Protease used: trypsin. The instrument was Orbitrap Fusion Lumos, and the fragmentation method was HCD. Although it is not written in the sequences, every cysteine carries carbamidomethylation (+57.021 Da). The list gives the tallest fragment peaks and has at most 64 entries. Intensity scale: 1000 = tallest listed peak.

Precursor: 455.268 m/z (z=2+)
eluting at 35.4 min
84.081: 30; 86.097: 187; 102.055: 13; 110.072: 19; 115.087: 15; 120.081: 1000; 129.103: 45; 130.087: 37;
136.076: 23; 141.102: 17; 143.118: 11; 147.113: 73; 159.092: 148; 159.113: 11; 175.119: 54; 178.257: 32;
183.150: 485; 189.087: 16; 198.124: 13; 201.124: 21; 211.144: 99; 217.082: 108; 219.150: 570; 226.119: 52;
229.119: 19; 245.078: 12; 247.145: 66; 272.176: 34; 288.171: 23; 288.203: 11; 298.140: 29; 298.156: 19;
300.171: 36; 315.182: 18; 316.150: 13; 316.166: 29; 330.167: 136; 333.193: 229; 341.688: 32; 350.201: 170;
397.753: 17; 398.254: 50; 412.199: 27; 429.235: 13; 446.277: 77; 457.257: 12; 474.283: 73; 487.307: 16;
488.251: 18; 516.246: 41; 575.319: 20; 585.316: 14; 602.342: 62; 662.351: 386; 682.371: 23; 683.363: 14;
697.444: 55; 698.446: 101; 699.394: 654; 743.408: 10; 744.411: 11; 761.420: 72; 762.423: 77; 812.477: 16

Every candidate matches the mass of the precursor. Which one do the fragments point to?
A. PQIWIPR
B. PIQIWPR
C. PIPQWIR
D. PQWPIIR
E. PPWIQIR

Answer: C

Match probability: 99%
Fragment matches:
175.12: y_1+
288.20: y_2+
474.28: y_3+
602.34: y_4+
699.39: y_5+
350.20: y_5++
812.48: y_6+
211.14: b_2+
457.26: y_3-NH3+
585.32: y_4-NH3+
682.37: y_5-NH3+
341.69: y_5-NH3++
183.15: a_2+
412.20: PQW internal
86.10: immonium L/I
159.09: immonium W